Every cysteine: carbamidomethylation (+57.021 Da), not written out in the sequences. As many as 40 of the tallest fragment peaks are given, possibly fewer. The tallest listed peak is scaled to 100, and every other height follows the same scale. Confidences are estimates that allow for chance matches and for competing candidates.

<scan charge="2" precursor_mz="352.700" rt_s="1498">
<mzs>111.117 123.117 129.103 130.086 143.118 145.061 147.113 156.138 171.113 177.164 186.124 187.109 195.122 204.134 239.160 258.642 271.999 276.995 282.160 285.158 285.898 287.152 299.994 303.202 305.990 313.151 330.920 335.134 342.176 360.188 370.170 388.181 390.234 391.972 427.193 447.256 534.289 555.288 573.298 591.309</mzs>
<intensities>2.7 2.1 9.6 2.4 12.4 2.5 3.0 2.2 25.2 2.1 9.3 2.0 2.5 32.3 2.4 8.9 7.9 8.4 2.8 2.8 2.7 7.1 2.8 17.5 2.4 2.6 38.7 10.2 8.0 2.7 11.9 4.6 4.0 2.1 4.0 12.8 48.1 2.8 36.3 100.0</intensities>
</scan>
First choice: LGSGSVGK (confident, 99%)
Molecular formula: C29H53N9O11; Matched intensity: 72%; Backbone bonds with an ion: 7 of 7; Taxon: Homo sapiens; Measured neutral mass: 703.385 Da; Stretches of unproven order: none
Marked peaks: 129.10: y1-H2O, 130.09: y1-NH3, 143.12: a2, 145.06: int. GS, 147.11: y1, 171.11: b2, 186.12: y2-H2O, 187.11: y2-NH3, 204.13: y2, 258.64: y6-H2O 2+, 287.15: y7-H2O 2+, 303.20: y3, 390.23: y4, 447.26: y5, 534.29: y6, 573.30: y7-H2O, 591.31: y7

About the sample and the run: The sample analysed here came from Homo sapiens. Spectra were acquired by HCD fragmentation.